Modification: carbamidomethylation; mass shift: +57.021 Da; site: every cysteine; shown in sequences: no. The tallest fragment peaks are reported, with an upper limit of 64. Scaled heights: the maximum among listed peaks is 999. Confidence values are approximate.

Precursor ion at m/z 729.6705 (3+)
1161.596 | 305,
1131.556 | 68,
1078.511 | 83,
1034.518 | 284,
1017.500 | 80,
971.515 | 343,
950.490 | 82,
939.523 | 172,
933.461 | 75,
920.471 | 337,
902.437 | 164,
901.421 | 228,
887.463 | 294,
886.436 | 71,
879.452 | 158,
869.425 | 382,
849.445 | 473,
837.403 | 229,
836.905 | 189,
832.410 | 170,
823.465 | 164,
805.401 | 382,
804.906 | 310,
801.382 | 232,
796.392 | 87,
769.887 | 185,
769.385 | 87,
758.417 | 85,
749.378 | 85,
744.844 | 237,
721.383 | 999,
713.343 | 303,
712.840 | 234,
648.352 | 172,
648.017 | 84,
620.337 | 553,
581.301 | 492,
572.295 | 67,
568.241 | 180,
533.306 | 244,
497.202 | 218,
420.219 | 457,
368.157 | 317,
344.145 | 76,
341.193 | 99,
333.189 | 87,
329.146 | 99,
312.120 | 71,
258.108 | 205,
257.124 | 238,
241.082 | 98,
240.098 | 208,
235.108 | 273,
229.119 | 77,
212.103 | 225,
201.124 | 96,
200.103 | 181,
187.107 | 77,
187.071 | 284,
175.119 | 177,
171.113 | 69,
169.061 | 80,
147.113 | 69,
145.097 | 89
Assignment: EGAQEALGM(ox)LDNAQTSISGTR + a sodium ion in place of a proton (+21.982 Da) (site open)
Confidence: good
Protein match: Flagellin (fliC5, Q6H8R3)
Peak assignments:
1161.596 | 305 "n/a",
1131.556 | 68 "n/a",
1078.511 | 83 "n/a",
1034.518 | 284 "y10",
1017.500 | 80 "y10-NH3",
971.515 | 343 "n/a",
950.490 | 82 "n/a",
939.523 | 172 "n/a",
933.461 | 75 "n/a",
920.471 | 337 "y9",
902.437 | 164 "n/a",
901.421 | 228 "y17^2",
887.463 | 294 "n/a",
886.436 | 71 "n/a",
879.452 | 158 "n/a",
869.425 | 382 "y17-CH4SO^2",
849.445 | 473 "y8",
837.403 | 229 "y16^2 M+1",
836.905 | 189 "y16^2",
832.410 | 170 "y8-NH3",
823.465 | 164 "n/a",
805.401 | 382 "y16-CH4SO^2 M+1",
804.906 | 310 "y16-CH4SO^2",
801.382 | 232 "y15^2",
796.392 | 87 "n/a",
769.887 | 185 "n/a",
769.385 | 87 "y15-CH4SO^2",
758.417 | 85 "n/a",
749.378 | 85 "n/a",
744.844 | 237 "y14^2",
721.383 | 999 "y7",
713.343 | 303 "y14-CH4SO^2 M+1",
712.840 | 234 "y14-CH4SO^2",
648.352 | 172 "n/a",
648.017 | 84 "n/a",
620.337 | 553 "y6",
581.301 | 492 "n/a",
572.295 | 67 "n/a",
568.241 | 180 "b6-H2O",
533.306 | 244 "y5",
497.202 | 218 "b5-H2O",
420.219 | 457 "y4",
368.157 | 317 "b4-H2O",
344.145 | 76 "n/a",
341.193 | 99 "n/a",
333.189 | 87 "y3",
329.146 | 99 "internal AQE",
312.120 | 71 "n/a",
258.108 | 205 "b3",
257.124 | 238 "internal GAQ",
241.082 | 98 "n/a",
240.098 | 208 "b3-H2O",
235.108 | 273 "n/a",
229.119 | 77 "n/a",
212.103 | 225 "n/a",
201.124 | 96 "internal SI",
200.103 | 181 "internal AQ",
187.107 | 77 "n/a",
187.071 | 284 "b2",
175.119 | 177 "y1",
171.113 | 69 "internal LG",
169.061 | 80 "b2-H2O",
147.113 | 69 "n/a",
145.097 | 89 "n/a"

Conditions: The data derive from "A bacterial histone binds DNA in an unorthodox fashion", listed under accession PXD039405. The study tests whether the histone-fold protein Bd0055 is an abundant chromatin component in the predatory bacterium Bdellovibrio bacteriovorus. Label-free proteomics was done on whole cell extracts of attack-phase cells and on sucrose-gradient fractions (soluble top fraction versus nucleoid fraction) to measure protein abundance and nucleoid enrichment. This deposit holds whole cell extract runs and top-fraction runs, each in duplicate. Experimental condition: organism: Bdellovibrio bacteriovorus; material: cells; extract: whole cell extract; method: Q Exactive, HCD, 120 min gradient. For digestion, trypsin was used. Precursors were fragmented using HCD.